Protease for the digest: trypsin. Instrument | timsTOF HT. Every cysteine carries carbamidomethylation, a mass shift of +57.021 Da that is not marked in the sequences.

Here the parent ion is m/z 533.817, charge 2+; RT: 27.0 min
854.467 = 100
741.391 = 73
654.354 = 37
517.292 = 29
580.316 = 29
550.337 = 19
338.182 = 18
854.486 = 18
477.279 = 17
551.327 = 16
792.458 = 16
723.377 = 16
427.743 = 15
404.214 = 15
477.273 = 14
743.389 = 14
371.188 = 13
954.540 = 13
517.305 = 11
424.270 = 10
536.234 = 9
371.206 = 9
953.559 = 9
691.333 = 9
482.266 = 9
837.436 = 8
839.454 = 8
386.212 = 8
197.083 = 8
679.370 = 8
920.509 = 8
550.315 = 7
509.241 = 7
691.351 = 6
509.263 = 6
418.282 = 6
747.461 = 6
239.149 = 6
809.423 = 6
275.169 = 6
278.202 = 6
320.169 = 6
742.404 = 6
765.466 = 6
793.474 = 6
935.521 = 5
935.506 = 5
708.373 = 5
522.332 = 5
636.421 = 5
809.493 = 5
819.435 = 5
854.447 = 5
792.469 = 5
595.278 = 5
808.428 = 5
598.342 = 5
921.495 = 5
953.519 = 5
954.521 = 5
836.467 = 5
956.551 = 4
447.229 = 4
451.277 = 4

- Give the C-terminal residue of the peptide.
  Lysine, i.e. K.

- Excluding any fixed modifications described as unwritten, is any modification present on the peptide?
  No, none.

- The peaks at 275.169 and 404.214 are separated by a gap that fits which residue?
  They sit 129.045 apart, and that matches glutamate (E) (residue mass 129.043).

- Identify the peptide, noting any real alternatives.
  LVLSHIEQK (prob. 0.99)

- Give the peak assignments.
  y2 275.169 | int(LSH-H2O) 320.169 | int(LSH) 338.182 | y3 404.214 | y7 2+ 427.743 | y8 2+ 477.273 | y4 517.292 | b5 550.337 | y5 654.354 | y6-H2O 723.377 | y6 741.391 | b7 792.458 | y7-H2O 836.467 | y7-NH3 837.436 | y7 854.467 | b8 920.509 | y8-H2O 935.521 | y8 953.559

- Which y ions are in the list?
  y2, y3, y4, y5, y6, y7 and y8.

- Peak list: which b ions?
  b5, b7 and b8.